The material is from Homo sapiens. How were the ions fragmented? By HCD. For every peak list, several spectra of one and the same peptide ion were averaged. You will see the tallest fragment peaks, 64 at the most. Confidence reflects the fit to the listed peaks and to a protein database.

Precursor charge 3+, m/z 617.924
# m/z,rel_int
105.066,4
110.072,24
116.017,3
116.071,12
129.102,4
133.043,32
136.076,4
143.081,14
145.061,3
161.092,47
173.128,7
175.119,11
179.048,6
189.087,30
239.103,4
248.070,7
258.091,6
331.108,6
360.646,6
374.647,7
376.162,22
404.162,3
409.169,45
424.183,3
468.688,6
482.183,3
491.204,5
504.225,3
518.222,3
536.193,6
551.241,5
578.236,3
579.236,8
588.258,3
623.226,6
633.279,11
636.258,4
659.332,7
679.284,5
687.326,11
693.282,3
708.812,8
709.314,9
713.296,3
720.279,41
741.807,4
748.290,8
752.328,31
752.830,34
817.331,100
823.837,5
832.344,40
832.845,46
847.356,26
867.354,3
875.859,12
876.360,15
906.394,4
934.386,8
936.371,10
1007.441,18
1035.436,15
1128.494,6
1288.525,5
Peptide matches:
  TSC[Carbamidomethyl]SSRPC[Carbamidomethyl]VPPSC[Carbamidomethyl]HGY - confident, 99%
Molecular formula: C74H114N24O26S3
Order not fixed by the main ion series: S5-R6, P7-C8, G15-Y16
Fragment annotation: 817.331 y7; 161.092 a2; 832.845 y14(2+) isotope; 409.169 y7(2+); 720.279 y6; 832.344 y14(2+); 752.830 y13(2+) isotope; 133.043 C(cam) immonium; 752.328 y13(2+); 189.087 b2; 110.072 H immonium; 376.162 y3; 1007.441 a9; 1035.436 b9; 876.360 y15(2+) isotope; 875.859 y15(2+); 936.371 b8; 709.314 y12(2+) isotope; 708.812 y12(2+); 579.236 internal PPSC[Carbamidomethyl]H; 248.070 internal SC[Carbamidomethyl]; 468.688 b8(2+); 331.108 b3-H2O; 536.193 y4; 258.091 internal PC[Carbamidomethyl]; 623.226 y5; 360.646 y6(2+); 679.284 b6; 491.204 internal C[Carbamidomethyl]SSR; 823.837 y14-NH3(2+); 136.076 Y immonium; 239.103 y2; 636.258 internal PPSC[Carbamidomethyl]HG; 482.183 internal PSC[Carbamidomethyl]H; 578.236 y10-H2O(2+); 867.354 y15-NH3(2+); 518.222 b9(2+)